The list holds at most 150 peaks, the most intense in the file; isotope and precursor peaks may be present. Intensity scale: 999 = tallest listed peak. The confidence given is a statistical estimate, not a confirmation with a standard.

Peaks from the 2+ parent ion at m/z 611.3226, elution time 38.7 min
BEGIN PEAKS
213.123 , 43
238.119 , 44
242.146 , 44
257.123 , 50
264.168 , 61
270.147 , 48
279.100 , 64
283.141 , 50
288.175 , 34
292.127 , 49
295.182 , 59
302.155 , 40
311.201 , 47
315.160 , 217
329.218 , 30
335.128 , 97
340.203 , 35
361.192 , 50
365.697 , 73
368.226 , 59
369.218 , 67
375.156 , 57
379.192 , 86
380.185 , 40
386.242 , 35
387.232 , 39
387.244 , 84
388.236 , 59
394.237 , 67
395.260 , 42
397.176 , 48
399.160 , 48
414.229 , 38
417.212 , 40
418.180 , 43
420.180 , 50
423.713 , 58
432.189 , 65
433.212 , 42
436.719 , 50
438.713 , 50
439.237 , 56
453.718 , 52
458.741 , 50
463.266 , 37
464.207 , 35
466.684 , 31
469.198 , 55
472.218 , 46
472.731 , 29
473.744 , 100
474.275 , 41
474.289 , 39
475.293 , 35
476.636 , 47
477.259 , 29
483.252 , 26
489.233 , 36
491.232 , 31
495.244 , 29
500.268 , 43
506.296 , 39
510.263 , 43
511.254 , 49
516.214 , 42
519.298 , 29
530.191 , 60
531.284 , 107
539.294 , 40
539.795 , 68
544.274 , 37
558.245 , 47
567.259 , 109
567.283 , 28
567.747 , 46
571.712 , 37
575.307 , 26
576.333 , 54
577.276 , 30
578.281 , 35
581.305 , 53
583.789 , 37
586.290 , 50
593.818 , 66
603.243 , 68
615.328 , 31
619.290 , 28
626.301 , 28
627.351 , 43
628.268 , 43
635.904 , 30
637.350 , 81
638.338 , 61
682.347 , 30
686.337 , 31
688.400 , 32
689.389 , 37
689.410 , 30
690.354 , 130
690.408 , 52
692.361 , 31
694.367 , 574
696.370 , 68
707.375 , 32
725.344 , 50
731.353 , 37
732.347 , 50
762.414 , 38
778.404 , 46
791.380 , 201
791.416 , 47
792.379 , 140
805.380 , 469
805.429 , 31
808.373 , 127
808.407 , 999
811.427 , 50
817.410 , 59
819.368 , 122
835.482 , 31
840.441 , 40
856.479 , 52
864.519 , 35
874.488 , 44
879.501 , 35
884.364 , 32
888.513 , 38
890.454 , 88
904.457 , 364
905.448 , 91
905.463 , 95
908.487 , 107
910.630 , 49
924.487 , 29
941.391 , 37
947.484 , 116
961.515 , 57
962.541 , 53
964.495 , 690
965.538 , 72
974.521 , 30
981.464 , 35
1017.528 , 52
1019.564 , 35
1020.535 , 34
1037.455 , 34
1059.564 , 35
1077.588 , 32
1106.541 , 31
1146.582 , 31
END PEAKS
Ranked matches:
1) GSIGVNGYLWR: 0.99
Modifications: none
Calculated monoisotopic mass: 1220.6302 Da
Precursor mass error: +0.4 ppm
Backbone bonds with an ion: 8 of 10
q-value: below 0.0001
Protein's organism: Caulobacter vibrioides
Peptide ends: one end was not made by the enzyme
Assignments:
ion	m/z
b4+	315.160
y2+	361.192
a5+	386.242
b5+	414.229
y3+	474.289
b6-H2O+	510.263
b6-NH3+	511.254
y9++	539.294
b7-H2O+	567.283
y4+	637.350
y5+	694.367
y6-NH3+	791.380
y6-NH3+ M+1	792.379
y6+	808.407
y7-NH3+	890.454
y8-NH3+	947.484
y8+	964.495
y9+	1077.588
y10-H2O+	1146.582

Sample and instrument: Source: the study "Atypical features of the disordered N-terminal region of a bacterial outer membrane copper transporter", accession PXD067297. The sample comes from Caulobacter vibrioides NA1000. Experimental condition: strain: NA1000; medium: PYE. Digest: trypsin. Analysis was carried out on timsTOF Pro.